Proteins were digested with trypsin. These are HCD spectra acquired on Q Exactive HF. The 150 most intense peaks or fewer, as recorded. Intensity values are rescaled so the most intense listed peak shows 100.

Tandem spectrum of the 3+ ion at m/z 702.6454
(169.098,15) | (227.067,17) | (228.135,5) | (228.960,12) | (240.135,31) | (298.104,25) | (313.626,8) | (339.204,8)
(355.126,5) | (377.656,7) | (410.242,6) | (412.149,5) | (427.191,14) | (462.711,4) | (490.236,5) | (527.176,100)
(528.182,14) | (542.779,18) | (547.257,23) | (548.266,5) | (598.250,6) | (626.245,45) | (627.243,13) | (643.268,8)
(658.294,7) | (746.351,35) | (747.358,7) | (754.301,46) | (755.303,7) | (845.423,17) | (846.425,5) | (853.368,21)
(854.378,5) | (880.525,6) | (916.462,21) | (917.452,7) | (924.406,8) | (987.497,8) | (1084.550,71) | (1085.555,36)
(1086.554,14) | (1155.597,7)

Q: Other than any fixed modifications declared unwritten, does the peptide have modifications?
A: The answer is yes: acetylation on the N-terminus and phosphorylation on S1.

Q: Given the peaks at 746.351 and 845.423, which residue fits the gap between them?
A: It works out to 99.072, which fits valine (V) (residue mass 99.068).

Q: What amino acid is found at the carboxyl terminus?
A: Lysine, i.e. K.

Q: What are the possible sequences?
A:
  [+42.0106]-S[+79.9663]DAGGDVQVAPAAVAQGPMDK (confidence 99%)

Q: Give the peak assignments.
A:
527.176: b6-H3PO4
1084.550: y11
754.301: b8-H3PO4
626.245: b7-H3PO4
1085.555: y11+i
746.351: y7
240.135: int(APA)
298.104: b3-H3PO4
547.257: y5
853.368: b9-H3PO4
916.462: y9
542.779: y11^2
845.423: y8
227.067: b2-H3PO4
169.098: int(AP)
528.182: b6-H3PO4+i
1086.554: y11+2i
627.243: b7-H3PO4+i
924.406: b10-H3PO4
987.497: y10
339.204: int(VAPA)
1155.597: y12
755.303: b8-H3PO4+i
658.294: y6-NH3
747.358: y7+i
410.242: int(PAAVA)
490.236: y4
854.378: b9-H3PO4+i
548.266: y5+i
846.425: y8+i
228.135: int(VQ)
412.149: b5-H3PO4
355.126: b4-H3PO4

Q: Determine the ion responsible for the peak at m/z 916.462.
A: m/z 916.462 is y9: the last 9 residues (AVAQGPMDK), charge 1+.

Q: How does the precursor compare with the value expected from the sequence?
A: Using the theoretical m/z of 702.6452, one obtains an error of +0.3 ppm.

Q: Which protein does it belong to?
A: Small ribosomal subunit protein eS12 (rps-12, P49196), residues 2 to 22.